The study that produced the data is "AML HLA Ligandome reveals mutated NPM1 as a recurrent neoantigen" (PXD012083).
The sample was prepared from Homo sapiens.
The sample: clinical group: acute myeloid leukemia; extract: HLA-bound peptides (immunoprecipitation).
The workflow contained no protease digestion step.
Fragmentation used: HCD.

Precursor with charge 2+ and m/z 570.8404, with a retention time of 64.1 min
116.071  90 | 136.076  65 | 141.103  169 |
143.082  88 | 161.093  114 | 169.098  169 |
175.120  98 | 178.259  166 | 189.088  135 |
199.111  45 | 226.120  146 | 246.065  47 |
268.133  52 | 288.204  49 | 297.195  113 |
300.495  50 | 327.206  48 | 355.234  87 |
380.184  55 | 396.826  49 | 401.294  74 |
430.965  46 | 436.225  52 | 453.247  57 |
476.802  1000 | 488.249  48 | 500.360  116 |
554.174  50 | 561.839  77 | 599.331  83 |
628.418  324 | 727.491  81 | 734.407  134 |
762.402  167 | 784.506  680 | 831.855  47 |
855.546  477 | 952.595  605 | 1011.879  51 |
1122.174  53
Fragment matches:
m/z 175.120: y(1) +R
m/z 288.204: y(2) +L
m/z 401.294: y(3) +I
m/z 500.360: y(4) +V
m/z 628.418: y(5) +Q
m/z 727.491: y(6) +V
m/z 784.506: y(7) +G
m/z 855.546: y(8) +A
m/z 952.595: y(9) +P
m/z 476.802: y(9)^2
m/z 189.088: b(2) +ST
m/z 268.133: b(3)-H2O
m/z 161.093: a(2)
m/z 561.839: precursor-H2O^2
m/z 141.103: int PA-CO
m/z 169.098: int PA
m/z 226.120: int PAG
m/z 327.206: int VQV
m/z 453.247: int PAGVQ
Peptide: STPAGVQVILR (99%)
Mods: none | Elemental formula: C50H89N15O15 | Monoisotopic mass: 1139.6663 Da | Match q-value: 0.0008 | Protein: Large ribosomal subunit protein bL34m (MRPL34, Q9BQ48) | Protein's organism: Homo sapiens | Observed mass: 1139.666 Da